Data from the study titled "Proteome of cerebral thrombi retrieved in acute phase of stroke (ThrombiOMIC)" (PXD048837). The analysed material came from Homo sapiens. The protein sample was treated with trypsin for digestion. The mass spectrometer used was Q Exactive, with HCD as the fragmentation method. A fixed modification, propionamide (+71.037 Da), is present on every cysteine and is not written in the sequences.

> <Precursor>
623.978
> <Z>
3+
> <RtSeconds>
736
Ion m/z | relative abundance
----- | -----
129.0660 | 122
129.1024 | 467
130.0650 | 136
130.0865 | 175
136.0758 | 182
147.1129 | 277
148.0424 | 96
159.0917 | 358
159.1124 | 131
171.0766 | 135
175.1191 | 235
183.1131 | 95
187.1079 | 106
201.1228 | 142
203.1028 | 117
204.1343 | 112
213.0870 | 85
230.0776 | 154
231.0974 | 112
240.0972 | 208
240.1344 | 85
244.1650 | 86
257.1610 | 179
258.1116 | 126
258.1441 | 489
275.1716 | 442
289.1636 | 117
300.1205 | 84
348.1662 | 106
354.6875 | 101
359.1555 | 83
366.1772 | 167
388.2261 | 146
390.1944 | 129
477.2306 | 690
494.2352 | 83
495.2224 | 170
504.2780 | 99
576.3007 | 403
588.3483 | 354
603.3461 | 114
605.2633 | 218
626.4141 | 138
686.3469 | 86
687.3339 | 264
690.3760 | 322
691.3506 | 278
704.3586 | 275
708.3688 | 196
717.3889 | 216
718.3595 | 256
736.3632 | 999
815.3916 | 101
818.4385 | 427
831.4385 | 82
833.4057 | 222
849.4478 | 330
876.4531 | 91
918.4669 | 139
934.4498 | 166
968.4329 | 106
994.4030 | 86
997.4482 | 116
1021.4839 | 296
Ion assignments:
b6	736.3632
y4	477.2306
y2-NH3	258.1441
y1-H2O	129.1024
y2	275.1716
y5	576.3007
b7	849.4478
y9	1021.4839
y1	147.1129
y6	704.3586
y6-NH3	687.3339
b6-H2O	718.3595
y7	833.4057
b5-H2O	605.2633
a6	708.3688
y2-H2O	257.1610
y1-NH3	130.0865
b4	495.2224
b3	366.1772
y8	934.4498
a2	201.1228
b8-H2O	918.4669
int. VS-CO	159.1124
y3	390.1944
int. TE-CO	203.1028
int. TE	231.0974
b3-H2O	348.1662
int. VS	187.1079
y7-H2O	815.3916
y6-H2O	686.3469
int. TE-H2O	213.0870
int. TEQ	359.1555
int. VHEQ	494.2352
b7-H2O	831.4385
Putative IDs:
* EVHEQLLSTEQVSDQK - 0.99
Mods: none
Calculated mass: 1868.9116 Da
Matched intensity: 62%
Bonds covered: 12 of 15
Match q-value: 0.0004
From protein: Multimerin-1 (MMRN1, Q13201)
Residues: 515-530
Taxon: Homo sapiens
Precursor neutral mass: 1868.912 Da
Order not fixed by the main ion series: E1-H3, Q5-L6